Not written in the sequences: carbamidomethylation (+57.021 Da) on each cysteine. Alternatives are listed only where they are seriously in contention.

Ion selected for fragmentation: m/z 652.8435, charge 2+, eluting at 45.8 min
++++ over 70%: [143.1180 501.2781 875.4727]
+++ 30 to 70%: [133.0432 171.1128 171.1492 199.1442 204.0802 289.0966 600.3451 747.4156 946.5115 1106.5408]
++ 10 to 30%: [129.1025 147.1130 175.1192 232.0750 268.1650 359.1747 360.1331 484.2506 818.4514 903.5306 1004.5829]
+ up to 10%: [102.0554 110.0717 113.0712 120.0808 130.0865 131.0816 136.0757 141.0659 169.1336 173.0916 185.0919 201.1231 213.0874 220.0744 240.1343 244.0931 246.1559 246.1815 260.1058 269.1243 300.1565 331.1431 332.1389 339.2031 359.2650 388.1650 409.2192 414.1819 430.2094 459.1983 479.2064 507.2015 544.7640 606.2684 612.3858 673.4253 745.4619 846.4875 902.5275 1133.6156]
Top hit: VVCAGAFVPASAR (confidence 99%)
Modified residues: only the fixed ones; Calculated mass: 1303.6707 Da; Precursor mass error: +1.3 ppm; Explained intensity: 68%; Bond coverage: 9 of 12; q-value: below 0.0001; Protein match: Desaturase (MXAN_2696, Q1D8W0); Residues: 400-412; Species: Myxococcus xanthus; Order not shown by the fragments: P9-S11
Fragment assignments: y1 (175.12) | y2 (246.16) | y5 (501.28) | y6 (600.35) | y7 (747.42) | y8 (818.45) | y9 (875.47) | y10 (946.51) | y11 (1106.54) | b2 (199.14) | b3 (359.17) | b4 (430.21) | y5-NH3 (484.25) | y11-H2O++ (544.76) | a2 (171.15) | internal CA-CO (204.08) | internal CA (232.08) | internal VC (260.11) | internal VPA (268.17) | internal CAG (289.10) | internal VCA (331.14) | internal CAGA (360.13) | internal VCAG (388.17) | immonium F (120.08) | immonium C(cam) (133.04)
Apparently also in the isolation window: GIETGTANSILVK (2+, m/z 651.87): y1 (147.11) | b2 (171.11) | y2 (246.18) | b3 (300.16) | y3 (359.27) | y6 (673.43) | y9 (902.53)

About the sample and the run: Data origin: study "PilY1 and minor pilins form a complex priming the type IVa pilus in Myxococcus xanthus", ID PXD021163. The sample originates from Myxococcus xanthus DK 1622. Sample details: strain: DK1622 derivative. Proteins were proteolysed with trypsin. The instrument was Q Exactive.